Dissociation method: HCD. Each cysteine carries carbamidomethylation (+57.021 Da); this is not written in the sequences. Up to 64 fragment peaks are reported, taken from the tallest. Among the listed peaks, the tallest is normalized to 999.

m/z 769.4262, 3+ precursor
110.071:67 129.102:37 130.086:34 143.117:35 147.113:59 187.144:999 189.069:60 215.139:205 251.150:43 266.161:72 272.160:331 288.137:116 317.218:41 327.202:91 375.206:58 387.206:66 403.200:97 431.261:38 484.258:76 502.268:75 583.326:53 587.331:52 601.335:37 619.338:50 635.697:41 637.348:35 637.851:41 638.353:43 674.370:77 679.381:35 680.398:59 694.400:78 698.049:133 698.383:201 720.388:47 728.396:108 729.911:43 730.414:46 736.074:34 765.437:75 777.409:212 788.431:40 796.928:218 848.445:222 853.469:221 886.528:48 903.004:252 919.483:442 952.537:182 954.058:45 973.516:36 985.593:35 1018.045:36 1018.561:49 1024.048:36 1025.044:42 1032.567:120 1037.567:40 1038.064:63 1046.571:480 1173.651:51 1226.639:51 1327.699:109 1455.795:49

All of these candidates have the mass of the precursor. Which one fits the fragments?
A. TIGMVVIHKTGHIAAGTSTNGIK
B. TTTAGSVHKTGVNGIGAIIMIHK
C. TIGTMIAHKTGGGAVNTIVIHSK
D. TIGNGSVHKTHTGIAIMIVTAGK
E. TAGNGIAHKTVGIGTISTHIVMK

Candidate A: TIGMVVIHKTGHIAAGTSTNGIK. Ion types: b and y; matched: 28 for A, 1 for B, 6 for C, 5 for D and 1 for E.

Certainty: very high, 99%
Peak annotations: imm. H 110.071; y1-H2O 129.102; y1-NH3 130.086; y1 147.113; a2 187.144; int. GM 189.069; b2 215.139; int. IH 251.150; int. HK 266.161; b3 272.160; int. GMV 288.137; y3 317.218; a4 375.206; int. GMVV 387.206; b4 403.200; y4 431.261; b5-H2O 484.258; b5 502.268; b6-H2O 583.326; b6 601.335; y6 619.338; b12²⁺ 637.851; b12²⁺ isotope 638.353; b13²⁺ 694.400; y21³⁺ 698.049; y21³⁺ isotope 698.383; y7 720.388; y15²⁺ 728.396; b14²⁺ 729.911; b14²⁺ isotope 730.414; b15²⁺ 765.437; y8 777.409; y16²⁺ 796.928; y9 848.445; y17²⁺ 853.469; y18²⁺ 903.004; y10 919.483; y19²⁺ 952.537; b21²⁺ 1024.048; y11 1032.567; y21-H2O²⁺ 1037.567; y21-NH3²⁺ 1038.064; y21²⁺ 1046.571; y13 1226.639; y14 1327.699; y15 1455.795